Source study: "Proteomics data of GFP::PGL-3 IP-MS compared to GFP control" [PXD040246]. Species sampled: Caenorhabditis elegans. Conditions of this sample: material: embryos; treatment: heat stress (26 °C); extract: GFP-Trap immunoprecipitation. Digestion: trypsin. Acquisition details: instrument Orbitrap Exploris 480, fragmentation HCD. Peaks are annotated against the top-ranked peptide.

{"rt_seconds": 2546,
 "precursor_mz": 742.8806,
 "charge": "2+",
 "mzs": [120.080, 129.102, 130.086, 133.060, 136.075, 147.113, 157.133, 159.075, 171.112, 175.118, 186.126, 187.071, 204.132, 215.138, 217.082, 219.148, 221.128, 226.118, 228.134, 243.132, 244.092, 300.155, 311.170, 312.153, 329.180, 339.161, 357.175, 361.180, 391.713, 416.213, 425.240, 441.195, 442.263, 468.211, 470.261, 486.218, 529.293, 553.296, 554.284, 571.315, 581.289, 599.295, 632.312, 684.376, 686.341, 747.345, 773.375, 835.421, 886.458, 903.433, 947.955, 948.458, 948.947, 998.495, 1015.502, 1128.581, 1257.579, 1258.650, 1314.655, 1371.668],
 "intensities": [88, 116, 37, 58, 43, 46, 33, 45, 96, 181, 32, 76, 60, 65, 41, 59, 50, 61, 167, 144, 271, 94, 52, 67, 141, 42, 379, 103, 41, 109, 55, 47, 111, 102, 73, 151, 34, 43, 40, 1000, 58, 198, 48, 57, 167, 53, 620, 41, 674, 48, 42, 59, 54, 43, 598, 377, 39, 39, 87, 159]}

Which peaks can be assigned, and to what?
571.315 → y(5)
886.458 → y(8)
773.375 → y(7)
1015.502 → y(9)
357.175 → b(4)
1128.581 → y(10)
244.092 → int GGE
599.295 → b(6)
175.118 → y(1)
686.341 → y(6)
228.134 → b(3)
1371.668 → y(13)
243.132 → int EL
329.180 → a(4)
442.263 → a(5)
361.180 → y(3)
171.112 → b(2)
300.155 → int GEL
1314.655 → y(12)
187.071 → int GE
470.261 → b(5)
215.138 → int EL-CO
581.289 → b(6)-H2O
159.075 → int GE-CO
339.161 → b(4)-H2O
554.284 → y(5)-NH3

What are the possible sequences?
IGGELEISDPIGER
Confidence: 99%

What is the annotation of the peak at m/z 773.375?
At m/z 773.375 the ion is y(7), which denotes the last 7 residues (SDPIGER), charge 1+.

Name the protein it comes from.
Cytochrome-b5 reductase (CELE_Y52B11A.3, A0A7R9SUJ3), residues 372 to 385.

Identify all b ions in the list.
b2, b3, b4, b5 and b6.

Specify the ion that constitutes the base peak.
m/z: 571.315 | Ion: y(5) | Description: the last 5 residues (PIGER), charge 1+